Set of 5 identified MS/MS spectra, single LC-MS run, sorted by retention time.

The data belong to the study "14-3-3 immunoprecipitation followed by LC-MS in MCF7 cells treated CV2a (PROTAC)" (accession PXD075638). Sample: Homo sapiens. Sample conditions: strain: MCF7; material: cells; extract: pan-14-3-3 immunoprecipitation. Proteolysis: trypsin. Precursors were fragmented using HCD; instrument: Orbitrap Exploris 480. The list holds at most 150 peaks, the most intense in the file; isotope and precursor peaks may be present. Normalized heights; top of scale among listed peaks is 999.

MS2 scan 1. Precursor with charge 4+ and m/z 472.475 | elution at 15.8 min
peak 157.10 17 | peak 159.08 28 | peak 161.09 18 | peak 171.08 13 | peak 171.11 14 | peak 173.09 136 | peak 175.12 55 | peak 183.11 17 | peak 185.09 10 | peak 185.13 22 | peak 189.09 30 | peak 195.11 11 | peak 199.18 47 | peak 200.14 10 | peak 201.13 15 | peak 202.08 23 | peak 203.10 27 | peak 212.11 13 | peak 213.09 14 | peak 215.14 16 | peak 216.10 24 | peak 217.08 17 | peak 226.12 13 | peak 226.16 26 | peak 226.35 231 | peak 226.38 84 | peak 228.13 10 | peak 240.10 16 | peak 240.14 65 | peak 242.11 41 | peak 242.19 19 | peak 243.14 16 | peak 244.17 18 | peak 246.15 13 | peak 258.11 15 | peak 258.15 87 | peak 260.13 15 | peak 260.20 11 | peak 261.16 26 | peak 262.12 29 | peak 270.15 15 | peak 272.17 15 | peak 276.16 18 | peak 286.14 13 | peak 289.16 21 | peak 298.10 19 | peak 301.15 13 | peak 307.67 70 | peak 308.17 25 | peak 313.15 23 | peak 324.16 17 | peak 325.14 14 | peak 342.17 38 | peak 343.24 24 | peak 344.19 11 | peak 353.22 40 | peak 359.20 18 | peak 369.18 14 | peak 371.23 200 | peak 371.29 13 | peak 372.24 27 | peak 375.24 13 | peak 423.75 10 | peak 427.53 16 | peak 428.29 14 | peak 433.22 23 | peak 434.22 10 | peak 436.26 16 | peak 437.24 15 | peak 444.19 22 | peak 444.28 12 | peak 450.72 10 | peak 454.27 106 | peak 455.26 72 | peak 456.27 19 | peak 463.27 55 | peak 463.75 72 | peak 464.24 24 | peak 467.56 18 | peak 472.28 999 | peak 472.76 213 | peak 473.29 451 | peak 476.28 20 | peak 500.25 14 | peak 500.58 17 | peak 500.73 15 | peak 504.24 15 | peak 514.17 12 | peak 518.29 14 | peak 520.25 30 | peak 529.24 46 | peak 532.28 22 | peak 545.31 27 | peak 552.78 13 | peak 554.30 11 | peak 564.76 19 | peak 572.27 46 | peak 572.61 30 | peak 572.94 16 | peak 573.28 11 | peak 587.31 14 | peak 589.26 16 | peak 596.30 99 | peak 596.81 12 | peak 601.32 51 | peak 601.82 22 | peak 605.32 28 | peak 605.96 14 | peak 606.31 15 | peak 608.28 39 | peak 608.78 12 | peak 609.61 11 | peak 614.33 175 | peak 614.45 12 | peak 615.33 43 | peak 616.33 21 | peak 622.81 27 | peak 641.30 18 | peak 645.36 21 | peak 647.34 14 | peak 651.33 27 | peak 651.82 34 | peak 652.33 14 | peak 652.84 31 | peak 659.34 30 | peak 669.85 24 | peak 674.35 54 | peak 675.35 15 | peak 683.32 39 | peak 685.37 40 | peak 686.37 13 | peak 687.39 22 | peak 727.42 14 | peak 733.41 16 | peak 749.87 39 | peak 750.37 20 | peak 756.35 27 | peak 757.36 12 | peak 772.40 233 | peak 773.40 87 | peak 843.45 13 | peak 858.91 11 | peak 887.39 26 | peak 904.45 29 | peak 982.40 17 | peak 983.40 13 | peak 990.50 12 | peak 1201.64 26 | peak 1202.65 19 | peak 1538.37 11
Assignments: {"173.09": "b2", "242.11": "b3-H2O", "258.15": "y2-H2O", "260.13": "b3", "276.16": "y2", "423.75": "y7²⁺", "476.28": "y4", "500.25": "y12³⁺", "500.58": "y12³⁺ 13C", "572.27": "y14³⁺", "572.61": "y14³⁺ 13C", "572.94": "y14³⁺ 13C2", "587.31": "y5-H2O", "601.32": "y10²⁺", "601.82": "y10²⁺ 13C", "605.32": "y5", "605.96": "y15³⁺", "669.85": "y11²⁺", "733.41": "y6", "749.87": "y12²⁺", "750.37": "y12²⁺ 13C", "1201.64": "y10", "1202.65": "y10 13C"}
Assignment: ATSEC[+57.0215]HPEELKETVEK
Reliability: confident, 99%
Calculated mass: 1885.8728 Da

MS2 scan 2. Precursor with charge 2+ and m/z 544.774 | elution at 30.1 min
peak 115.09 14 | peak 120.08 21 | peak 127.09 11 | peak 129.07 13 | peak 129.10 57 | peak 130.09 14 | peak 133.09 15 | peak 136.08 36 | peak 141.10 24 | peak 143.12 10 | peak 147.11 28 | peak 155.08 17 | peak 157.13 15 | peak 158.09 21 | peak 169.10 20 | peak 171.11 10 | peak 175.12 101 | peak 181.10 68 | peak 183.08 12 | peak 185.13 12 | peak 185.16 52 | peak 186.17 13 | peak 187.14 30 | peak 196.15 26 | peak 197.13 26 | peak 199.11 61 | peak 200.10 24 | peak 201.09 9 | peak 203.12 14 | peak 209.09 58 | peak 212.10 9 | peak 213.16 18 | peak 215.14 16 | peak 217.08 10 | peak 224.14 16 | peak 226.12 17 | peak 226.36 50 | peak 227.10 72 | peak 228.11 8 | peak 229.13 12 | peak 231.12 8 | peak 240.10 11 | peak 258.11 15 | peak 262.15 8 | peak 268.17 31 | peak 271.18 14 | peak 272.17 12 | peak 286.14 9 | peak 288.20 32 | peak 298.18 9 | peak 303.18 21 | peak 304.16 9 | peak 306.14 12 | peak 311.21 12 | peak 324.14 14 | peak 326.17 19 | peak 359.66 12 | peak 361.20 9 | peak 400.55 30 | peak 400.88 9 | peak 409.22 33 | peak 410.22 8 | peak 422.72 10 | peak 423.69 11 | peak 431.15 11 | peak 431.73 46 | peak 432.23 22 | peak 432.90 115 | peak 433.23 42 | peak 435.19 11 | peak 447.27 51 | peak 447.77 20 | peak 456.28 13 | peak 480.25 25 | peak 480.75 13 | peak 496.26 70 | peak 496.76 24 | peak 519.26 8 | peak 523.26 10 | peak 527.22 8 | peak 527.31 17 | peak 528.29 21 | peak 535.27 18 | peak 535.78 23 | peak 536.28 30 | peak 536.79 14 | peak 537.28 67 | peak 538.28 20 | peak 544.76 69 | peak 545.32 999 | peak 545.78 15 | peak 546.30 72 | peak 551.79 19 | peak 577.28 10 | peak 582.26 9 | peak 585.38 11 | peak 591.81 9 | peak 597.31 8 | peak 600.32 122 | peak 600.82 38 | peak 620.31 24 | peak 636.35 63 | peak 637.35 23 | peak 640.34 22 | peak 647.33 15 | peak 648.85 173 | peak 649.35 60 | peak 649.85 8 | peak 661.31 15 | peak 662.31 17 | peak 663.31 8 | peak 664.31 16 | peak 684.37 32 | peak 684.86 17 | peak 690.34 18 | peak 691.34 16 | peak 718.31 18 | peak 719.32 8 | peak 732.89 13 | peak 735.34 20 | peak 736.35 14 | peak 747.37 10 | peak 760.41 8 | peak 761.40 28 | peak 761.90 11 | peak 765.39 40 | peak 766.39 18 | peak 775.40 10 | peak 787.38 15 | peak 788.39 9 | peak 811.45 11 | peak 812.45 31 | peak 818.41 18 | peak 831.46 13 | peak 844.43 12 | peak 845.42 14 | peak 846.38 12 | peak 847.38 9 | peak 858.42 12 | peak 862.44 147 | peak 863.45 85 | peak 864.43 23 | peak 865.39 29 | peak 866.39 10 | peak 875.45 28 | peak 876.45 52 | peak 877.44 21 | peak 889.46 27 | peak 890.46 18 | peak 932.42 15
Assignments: {"120.08": "Imm-F", "158.09": "y1-NH3", "175.12": "y1", "199.11": "a2", "209.09": "b2-H2O", "227.10": "b2", "228.11": "b2 13C", "306.14": "b3-H2O", "326.17": "internal PEV", "409.22": "y3", "410.22": "y3 13C", "422.72": "y7-H2O²⁺", "431.73": "y7²⁺", "432.23": "y7²⁺ 13C", "435.19": "b4-H2O", "480.25": "y8²⁺", "480.75": "y8²⁺ 13C", "519.26": "y4-H2O", "537.28": "y4", "538.28": "y4 13C", "636.35": "y5", "637.35": "y5 13C", "662.31": "b6-H2O", "765.39": "y6", "766.39": "y6 13C", "844.43": "y7-H2O", "845.42": "y7-NH3", "862.44": "y7", "863.45": "y7 13C"}
Assignment: EPPEVQSFR
Reliability: confident, 99%
Calculated mass: 1087.5298 Da
Protein's organism: Homo sapiens

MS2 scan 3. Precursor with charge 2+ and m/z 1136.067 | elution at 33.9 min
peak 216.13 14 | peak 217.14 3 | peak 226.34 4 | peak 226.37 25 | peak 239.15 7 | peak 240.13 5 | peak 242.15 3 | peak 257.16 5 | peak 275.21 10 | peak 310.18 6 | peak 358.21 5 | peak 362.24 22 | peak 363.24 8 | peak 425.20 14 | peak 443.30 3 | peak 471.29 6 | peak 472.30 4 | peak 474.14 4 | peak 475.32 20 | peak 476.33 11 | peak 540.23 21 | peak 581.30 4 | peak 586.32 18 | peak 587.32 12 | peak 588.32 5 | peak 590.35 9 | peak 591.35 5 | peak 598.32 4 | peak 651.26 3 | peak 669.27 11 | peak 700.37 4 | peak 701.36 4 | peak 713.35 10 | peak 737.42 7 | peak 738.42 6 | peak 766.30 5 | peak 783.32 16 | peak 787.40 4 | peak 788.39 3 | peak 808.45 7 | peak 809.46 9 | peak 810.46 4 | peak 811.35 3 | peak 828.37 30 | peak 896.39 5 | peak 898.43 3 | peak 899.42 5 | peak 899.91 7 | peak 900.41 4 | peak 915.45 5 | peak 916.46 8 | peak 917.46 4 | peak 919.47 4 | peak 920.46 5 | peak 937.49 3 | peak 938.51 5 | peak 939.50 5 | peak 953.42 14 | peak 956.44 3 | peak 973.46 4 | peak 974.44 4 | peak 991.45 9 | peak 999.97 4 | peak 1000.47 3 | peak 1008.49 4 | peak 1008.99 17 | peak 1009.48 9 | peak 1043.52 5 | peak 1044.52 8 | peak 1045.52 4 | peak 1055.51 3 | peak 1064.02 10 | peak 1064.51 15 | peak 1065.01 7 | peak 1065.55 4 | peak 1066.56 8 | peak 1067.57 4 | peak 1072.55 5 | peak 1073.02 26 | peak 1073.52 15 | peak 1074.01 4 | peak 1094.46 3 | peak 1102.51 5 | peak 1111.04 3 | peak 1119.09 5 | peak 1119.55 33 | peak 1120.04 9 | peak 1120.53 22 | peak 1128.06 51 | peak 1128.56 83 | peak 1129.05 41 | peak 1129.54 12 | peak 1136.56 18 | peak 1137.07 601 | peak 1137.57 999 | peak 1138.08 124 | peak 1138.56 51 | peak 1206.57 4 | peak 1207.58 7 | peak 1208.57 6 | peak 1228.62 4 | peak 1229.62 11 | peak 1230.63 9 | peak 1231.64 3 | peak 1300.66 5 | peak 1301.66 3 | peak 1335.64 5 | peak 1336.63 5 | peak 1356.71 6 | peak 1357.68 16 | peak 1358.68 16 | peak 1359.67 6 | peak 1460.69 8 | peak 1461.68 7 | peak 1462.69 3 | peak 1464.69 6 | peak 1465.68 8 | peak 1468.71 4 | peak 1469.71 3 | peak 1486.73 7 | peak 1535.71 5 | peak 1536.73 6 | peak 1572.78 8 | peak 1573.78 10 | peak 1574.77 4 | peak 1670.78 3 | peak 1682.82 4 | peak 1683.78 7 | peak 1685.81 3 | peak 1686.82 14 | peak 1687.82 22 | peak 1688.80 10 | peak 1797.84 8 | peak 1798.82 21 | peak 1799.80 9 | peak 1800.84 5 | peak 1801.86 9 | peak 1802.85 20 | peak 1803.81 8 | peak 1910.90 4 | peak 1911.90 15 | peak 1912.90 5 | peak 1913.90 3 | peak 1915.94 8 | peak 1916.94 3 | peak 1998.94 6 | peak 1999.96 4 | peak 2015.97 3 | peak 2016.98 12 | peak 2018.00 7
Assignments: {"239.15": "b2-H2O", "240.13": "b2-NH3", "257.16": "b2", "275.21": "y2", "358.21": "b3", "362.24": "y3", "363.24": "y3 13C", "443.30": "a4", "471.29": "b4", "472.30": "b4 13C", "475.32": "y4", "476.33": "y4 13C", "586.32": "b5", "587.32": "b5 13C", "588.32": "b5 13C2", "590.35": "y5", "591.35": "y5 13C", "700.37": "b6", "737.42": "y6", "738.42": "y6 13C", "787.40": "b7", "788.39": "b7 13C", "808.45": "y7", "898.43": "b8-NH3", "915.45": "b8", "920.46": "y8-NH3", "937.49": "y8", "1043.52": "b10", "1065.55": "y9", "1206.57": "b11", "1228.62": "y10", "1685.81": "y15", "1800.84": "y16"}
Assignment: KQTIDNSQGAYQEAFDISKK
Reliability: confident, 99%
Calculated mass: 2270.1179 Da
Protein's organism: Homo sapiens

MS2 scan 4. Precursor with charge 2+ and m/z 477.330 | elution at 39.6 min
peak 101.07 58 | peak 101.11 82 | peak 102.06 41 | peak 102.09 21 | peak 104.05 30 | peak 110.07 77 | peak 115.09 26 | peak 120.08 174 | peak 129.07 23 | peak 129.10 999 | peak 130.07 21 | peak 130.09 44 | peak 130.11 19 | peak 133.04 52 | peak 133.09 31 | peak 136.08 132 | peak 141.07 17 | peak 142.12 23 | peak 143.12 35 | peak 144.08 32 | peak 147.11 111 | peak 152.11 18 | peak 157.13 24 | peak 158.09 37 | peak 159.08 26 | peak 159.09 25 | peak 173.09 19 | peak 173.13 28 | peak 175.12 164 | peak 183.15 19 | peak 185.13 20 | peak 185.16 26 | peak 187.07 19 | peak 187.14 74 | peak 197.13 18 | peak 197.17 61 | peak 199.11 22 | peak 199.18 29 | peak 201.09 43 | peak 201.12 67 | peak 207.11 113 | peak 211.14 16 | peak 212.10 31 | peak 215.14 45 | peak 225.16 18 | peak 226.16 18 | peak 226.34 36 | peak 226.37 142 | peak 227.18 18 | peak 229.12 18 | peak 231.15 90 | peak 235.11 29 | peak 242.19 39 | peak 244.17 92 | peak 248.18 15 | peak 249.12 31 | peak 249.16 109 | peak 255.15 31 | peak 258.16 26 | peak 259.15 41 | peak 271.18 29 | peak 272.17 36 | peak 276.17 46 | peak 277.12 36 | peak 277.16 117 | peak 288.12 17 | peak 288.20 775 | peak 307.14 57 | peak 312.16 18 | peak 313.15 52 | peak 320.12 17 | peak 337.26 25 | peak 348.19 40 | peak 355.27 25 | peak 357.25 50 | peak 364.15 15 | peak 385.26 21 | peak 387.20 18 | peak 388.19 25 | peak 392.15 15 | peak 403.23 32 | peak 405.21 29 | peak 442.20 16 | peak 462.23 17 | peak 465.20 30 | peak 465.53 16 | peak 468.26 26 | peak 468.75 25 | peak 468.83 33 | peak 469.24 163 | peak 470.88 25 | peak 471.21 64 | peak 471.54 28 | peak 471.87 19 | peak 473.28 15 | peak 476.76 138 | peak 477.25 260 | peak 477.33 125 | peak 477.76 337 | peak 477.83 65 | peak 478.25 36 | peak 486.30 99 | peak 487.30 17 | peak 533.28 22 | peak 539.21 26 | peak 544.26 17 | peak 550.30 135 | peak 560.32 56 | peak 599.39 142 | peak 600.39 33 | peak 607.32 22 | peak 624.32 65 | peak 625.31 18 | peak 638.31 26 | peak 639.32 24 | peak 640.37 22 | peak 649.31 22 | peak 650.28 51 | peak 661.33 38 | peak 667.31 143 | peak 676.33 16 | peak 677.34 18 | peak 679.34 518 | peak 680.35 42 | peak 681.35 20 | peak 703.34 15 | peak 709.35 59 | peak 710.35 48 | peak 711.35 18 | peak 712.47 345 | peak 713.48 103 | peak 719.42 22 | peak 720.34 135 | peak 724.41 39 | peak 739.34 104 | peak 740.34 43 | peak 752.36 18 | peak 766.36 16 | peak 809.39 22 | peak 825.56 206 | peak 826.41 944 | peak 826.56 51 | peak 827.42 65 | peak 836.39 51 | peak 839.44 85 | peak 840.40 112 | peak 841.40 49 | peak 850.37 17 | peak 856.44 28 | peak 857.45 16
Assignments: {"101.11": "a1", "158.09": "y1-NH3", "175.12": "y1", "225.16": "b2-NH3", "242.19": "b2", "255.15": "y2-NH3", "272.17": "y2", "337.26": "b3-H2O", "355.27": "b3", "385.26": "y3", "477.33": "parent²⁺", "477.83": "parent²⁺ 13C", "486.30": "y4", "487.30": "y4 13C", "599.39": "y5", "600.39": "y5 13C", "712.47": "y6", "713.48": "y6 13C", "825.56": "y7", "826.56": "y7 13C"}
Assignment: KLLLTLPR
Reliability: fairly confident, 90%
Calculated mass: 952.6433 Da
Protein's organism: Homo sapiens
Likely co-fragmented peptide: KFEFDLR/2 at m/z 477.76, with b2 276.17, y2 288.20, y3 403.23, b3 405.21, y4 550.30, b5 667.31, y5 679.34, y6 826.41

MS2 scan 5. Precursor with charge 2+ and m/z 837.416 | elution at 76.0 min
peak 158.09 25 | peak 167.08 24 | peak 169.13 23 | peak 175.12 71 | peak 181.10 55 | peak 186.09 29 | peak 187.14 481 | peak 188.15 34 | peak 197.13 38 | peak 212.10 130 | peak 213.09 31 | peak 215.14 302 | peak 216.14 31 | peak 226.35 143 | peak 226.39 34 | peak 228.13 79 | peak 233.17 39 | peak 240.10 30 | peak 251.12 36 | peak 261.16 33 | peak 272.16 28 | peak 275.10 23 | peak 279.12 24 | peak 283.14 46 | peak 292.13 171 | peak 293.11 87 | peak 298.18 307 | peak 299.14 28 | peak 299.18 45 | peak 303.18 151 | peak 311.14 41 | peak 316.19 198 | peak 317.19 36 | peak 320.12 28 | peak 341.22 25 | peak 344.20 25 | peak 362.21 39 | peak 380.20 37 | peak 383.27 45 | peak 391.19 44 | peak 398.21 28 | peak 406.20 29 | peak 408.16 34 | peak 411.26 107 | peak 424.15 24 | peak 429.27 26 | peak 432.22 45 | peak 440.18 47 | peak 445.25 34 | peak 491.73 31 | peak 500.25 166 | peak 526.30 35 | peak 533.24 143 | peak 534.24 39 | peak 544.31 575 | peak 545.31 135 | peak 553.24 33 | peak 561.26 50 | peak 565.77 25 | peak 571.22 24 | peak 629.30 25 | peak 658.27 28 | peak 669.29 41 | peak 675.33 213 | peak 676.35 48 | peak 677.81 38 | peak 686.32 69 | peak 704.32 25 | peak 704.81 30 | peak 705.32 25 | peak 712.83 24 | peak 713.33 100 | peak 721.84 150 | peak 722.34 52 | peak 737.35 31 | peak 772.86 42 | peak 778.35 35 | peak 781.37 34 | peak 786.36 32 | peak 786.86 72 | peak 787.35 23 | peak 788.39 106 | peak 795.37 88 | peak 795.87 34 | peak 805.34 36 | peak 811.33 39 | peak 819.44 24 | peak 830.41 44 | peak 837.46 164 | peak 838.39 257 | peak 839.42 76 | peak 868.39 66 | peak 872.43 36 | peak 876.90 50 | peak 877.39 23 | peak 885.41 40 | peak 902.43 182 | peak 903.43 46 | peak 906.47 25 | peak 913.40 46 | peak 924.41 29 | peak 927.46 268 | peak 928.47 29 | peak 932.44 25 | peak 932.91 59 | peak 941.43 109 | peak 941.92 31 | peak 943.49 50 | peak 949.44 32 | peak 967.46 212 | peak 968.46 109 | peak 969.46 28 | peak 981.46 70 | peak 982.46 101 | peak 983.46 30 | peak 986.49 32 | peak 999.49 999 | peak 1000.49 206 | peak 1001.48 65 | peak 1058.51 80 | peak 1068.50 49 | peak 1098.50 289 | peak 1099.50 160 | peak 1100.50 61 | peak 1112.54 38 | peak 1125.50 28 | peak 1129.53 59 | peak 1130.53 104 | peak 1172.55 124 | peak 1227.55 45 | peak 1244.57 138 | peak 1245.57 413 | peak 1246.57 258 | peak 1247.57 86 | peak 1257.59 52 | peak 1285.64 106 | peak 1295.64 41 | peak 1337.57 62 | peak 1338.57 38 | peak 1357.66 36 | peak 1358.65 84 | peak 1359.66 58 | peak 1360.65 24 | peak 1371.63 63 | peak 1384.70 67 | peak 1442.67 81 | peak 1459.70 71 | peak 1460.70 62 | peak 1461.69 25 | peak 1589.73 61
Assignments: {"187.14": "a2", "188.15": "a2 13C", "197.13": "b2-H2O", "212.10": "internal PGG", "215.14": "b2", "216.14": "b2 13C", "233.17": "internal IF-CO", "251.12": "internal FM-CO", "261.16": "internal IF", "275.10": "internal EY-H2O", "279.12": "internal FM", "293.11": "internal EY", "298.18": "b3-H2O", "299.14": "internal PGGS", "299.18": "b3-H2O 13C", "316.19": "b3", "317.19": "b3 13C", "344.20": "internal TIF-H2O", "362.21": "internal TIF", "408.16": "internal FME", "411.26": "b4-H2O", "429.27": "b4", "526.30": "y6-H2O", "544.31": "y6", "545.31": "y6 13C", "571.22": "internal FMEY", "721.84": "y13-NH3²⁺", "722.34": "y13-NH3²⁺ 13C", "949.44": "y9-H2O", "967.46": "y9", "968.46": "y9 13C", "969.46": "y9 13C2", "999.49": "b8", "1000.49": "b8 13C", "1098.50": "y10", "1099.50": "y10 13C", "1100.50": "y10 13C2", "1130.53": "b9", "1227.55": "y11-H2O", "1245.57": "y11", "1246.57": "y11 13C", "1247.57": "y11 13C2", "1358.65": "y12", "1359.66": "y12 13C", "1442.67": "y13-NH3", "1459.70": "y13", "1460.70": "y13 13C"}
Assignment: TLTIFMEYMPGGSVK
Reliability: confident, 99%
Calculated mass: 1672.8205 Da
Protein's organism: Homo sapiens